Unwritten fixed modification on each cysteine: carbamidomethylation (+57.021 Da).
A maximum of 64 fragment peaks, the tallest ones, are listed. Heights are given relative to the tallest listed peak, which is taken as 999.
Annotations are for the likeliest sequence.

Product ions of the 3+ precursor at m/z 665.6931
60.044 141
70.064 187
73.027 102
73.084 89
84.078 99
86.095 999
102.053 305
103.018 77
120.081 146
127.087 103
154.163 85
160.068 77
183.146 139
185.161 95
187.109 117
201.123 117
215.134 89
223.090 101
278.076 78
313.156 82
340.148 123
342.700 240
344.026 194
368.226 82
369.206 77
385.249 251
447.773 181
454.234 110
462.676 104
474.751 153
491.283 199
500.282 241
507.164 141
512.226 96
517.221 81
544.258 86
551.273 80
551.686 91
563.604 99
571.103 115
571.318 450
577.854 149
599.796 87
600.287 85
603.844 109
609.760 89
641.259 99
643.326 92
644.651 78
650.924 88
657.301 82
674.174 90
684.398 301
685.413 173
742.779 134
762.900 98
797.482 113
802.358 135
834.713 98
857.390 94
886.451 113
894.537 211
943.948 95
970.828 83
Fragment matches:
| m/z | ion |
|---|---|
| 60.04 | S immonium |
| 70.06 | P immonium |
| 86.10 | L/I immonium |
| 102.05 | a1 |
| 215.13 | a2 |
| 340.15 | b3-H2O |
| 342.70 | y6²⁺ |
| 368.23 | y3-NH3 |
| 385.25 | y3 |
| 447.77 | y8²⁺ |
| 491.28 | y9²⁺ |
| 500.28 | y4 |
| 571.32 | y5 |
| 600.29 | b5 |
| 603.84 | y11-NH3²⁺ |
| 684.40 | y6 |
| 762.90 | y14²⁺ |
| 797.48 | y7 |
| 894.54 | y8 |
Candidate sequences:
1) EIDIETALESPIIADPLR - fairly high, 90%
Modifications: none
Molecular formula: C88H147N21O31
Mass error: +0.1 ppm
Share of listed intensity explained: 48%
Source protein: 3-ketoacyl-CoA thiolase (bktBa, I3RA72)
Measured neutral mass: 1994.057 Da

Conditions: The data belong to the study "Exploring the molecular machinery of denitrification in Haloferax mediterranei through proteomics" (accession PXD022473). The sample is from Haloferax mediterranei ATCC 33500. Recorded for this sample: strain: R-4 (ATCC 33500); material: membrane fraction (detergent micelles); genotype: wild type; treatment: anaerobic with 50 mM nitrate (denitrifying); time: 6 days anaerobic incubation; medium: 20% salt water with 0.5% yeast extract; extract: Triton X-100 solubilised membrane proteins; method: reversed-phase peptide LC, positive ESI QTOF, Auto MS/MS. Digestion of the proteins employed trypsin. Fragmentation was carried out by CID.